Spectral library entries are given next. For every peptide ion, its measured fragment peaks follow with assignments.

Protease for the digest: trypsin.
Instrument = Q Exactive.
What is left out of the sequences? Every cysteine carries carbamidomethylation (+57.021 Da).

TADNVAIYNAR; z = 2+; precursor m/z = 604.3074
Ion at 159.112, int. 94 / Ion at 173.091, int. 203 [b2] /
Ion at 174.086, int. 73 / Ion at 175.118, int. 129 [y1] /
Ion at 199.179, int. 59 / Ion at 202.081, int. 258 [DN-28 internal] /
Ion at 230.076, int. 158 [DN internal] / Ion at 244.164, int. 140 /
Ion at 249.159, int. 76 / Ion at 255.108, int. 65 /
Ion at 256.091, int. 75 / Ion at 273.118, int. 176 /
Ion at 288.117, int. 117 [b3] / Ion at 329.143, int. 73 [DNV internal] /
Ion at 357.139, int. 66 / Ion at 360.197, int. 66 [y3] /
Ion at 362.201, int. 67 / Ion at 385.133, int. 63 [b4-17] /
Ion at 402.161, int. 117 [b4] / Ion at 456.208, int. 96 /
Ion at 484.201, int. 57 [b5-17] / Ion at 501.228, int. 92 [b5] /
Ion at 523.260, int. 293 [y4] / Ion at 546.324, int. 59 /
Ion at 636.350, int. 289 / Ion at 661.351, int. 74 /
Ion at 707.380, int. 999 [y6] / Ion at 732.384, int. 118 /
Ion at 749.363, int. 57 / Ion at 806.446, int. 139 [y7] /
Ion at 818.391, int. 63 / Ion at 819.410, int. 78 /
Ion at 863.428, int. 124 / Ion at 920.490, int. 142 [y8] /
Ion at 934.464, int. 124 / Ion at 946.455, int. 59 /
Ion at 966.523, int. 230 / Ion at 1005.498, int. 55 /
Ion at 1021.470, int. 58 / Ion at 1035.517, int. 238 [y9]
Confidence in the match: 0.99

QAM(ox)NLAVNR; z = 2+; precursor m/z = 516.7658
Ion at 154.097, int. 100 / Ion at 155.081, int. 51 /
Ion at 172.108, int. 62 [a2] / Ion at 175.119, int. 519 [y1] /
Ion at 182.092, int. 120 [b2-18] / Ion at 187.107, int. 244 /
Ion at 193.097, int. 999 / Ion at 200.103, int. 75 [b2] /
Ion at 221.092, int. 124 / Ion at 230.078, int. 51 /
Ion at 272.135, int. 222 [y2-17] / Ion at 272.171, int. 382 /
Ion at 283.138, int. 96 [b3-64] / Ion at 289.162, int. 289 [y2] /
Ion at 330.112, int. 322 [b3-17] / Ion at 388.230, int. 513 [y3] /
Ion at 399.133, int. 238 / Ion at 416.159, int. 72 /
Ion at 444.155, int. 353 [b4-17] / Ion at 452.223, int. 251 /
Ion at 459.267, int. 939 [y4] / Ion at 475.761, int. 345 /
Ion at 507.762, int. 263 [p-18^2] / Ion at 567.254, int. 105 /
Ion at 572.354, int. 242 [y5] / Ion at 613.304, int. 78 /
Ion at 669.373, int. 84 [y6-17] / Ion at 686.397, int. 502 [y6] /
Ion at 696.293, int. 127 / Ion at 769.430, int. 312 [y7-64] /
Ion at 811.322, int. 492 / Ion at 833.433, int. 73 [y7] /
Ion at 841.468, int. 79
Confidence in the match: 0.99

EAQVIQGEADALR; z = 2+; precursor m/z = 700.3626
Ion at 173.091, int. 102 [a2] / Ion at 175.118, int. 229 [y1] /
Ion at 181.096, int. 143 / Ion at 183.076, int. 171 [b2-18] /
Ion at 183.111, int. 126 / Ion at 196.143, int. 174 /
Ion at 197.128, int. 125 / Ion at 200.102, int. 160 [AQ internal] /
Ion at 200.138, int. 97 / Ion at 214.154, int. 349 [IQ-28 internal] /
Ion at 224.138, int. 97 / Ion at 242.148, int. 209 [IQ internal] /
Ion at 244.164, int. 81 / Ion at 272.123, int. 144 /
Ion at 292.127, int. 133 / Ion at 311.133, int. 879 [b3-18] /
Ion at 329.143, int. 859 [b3] / Ion at 341.218, int. 85 [QVI internal] /
Ion at 359.238, int. 320 [y3] / Ion at 362.201, int. 80 /
Ion at 382.206, int. 181 / Ion at 410.201, int. 245 [b4-18] /
Ion at 428.211, int. 340 [b4] / Ion at 490.258, int. 94 /
Ion at 545.301, int. 212 [y5] / Ion at 605.285, int. 137 /
Ion at 691.862, int. 126 / Ion at 704.353, int. 119 /
Ion at 731.364, int. 822 [y7] / Ion at 775.409, int. 276 /
Ion at 841.413, int. 158 [y8-18] / Ion at 842.399, int. 306 [y8-17] /
Ion at 859.421, int. 876 [y8] / Ion at 888.468, int. 108 /
Ion at 972.505, int. 999 [y9] / Ion at 1046.545, int. 185 /
Ion at 1060.519, int. 245 / Ion at 1071.573, int. 360 [y10] /
Ion at 1110.539, int. 121 / Ion at 1159.589, int. 281
Confidence in the match: 0.99